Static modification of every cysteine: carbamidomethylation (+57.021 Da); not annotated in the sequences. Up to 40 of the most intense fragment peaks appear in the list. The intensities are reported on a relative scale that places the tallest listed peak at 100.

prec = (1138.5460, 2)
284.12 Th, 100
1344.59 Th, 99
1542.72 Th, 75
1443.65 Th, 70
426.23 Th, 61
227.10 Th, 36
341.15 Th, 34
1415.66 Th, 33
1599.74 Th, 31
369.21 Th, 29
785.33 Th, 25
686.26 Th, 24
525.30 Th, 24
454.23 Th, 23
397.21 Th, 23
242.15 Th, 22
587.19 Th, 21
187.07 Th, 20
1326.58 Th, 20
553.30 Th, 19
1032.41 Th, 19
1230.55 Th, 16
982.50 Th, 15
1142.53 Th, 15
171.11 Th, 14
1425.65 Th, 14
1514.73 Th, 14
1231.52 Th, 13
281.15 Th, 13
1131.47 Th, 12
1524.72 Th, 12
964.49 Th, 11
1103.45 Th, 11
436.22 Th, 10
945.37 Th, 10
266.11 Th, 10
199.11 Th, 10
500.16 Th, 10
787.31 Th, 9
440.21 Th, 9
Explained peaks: 171.11 is b2; 242.15 is b3; 266.11 is internal-GPE-H2O; 281.15 is y2; 284.12 is internal-GPE; 341.15 is internal-GPEG; 397.21 is internal-PEGI; 500.16 is internal-HCSD; 964.49 is b11-H2O; 982.50 is b11; 1142.53 is b12; 1326.58 is b14-H2O; 1344.59 is b14; 1415.66 is a15; 1425.65 is b15-H2O; 1443.65 is b15; 1514.73 is a16; 1524.72 is b16-H2O; 1542.72 is b16; 1599.74 is b17
Candidate peptides:
  LGAASGTTVSHCSDVVGPEGIVY	90%
Monoisotopic mass: 2275.0791 Da
Precursor mass error: -0.7 ppm
Intensity explained: 61%
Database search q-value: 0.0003
Species: Caenorhabditis elegans

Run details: Taxon: Caenorhabditis elegans. Sample details: strain: syp-4::ha(ie29); gfp::cosa-1(meIs8); genotype: HA-tagged SYP-4, GFP-tagged COSA-1; material: meiotic nuclei from germline; time: young adult (48 hours after L1); medium: peptone-enriched nematode growth medium with E. coli OP50; treatment: bait: anti-HA antibody (SYP-4::HA); extract: anti-HA immunoprecipitation, in-gel digestion. Protein cleavage by chymotrypsin.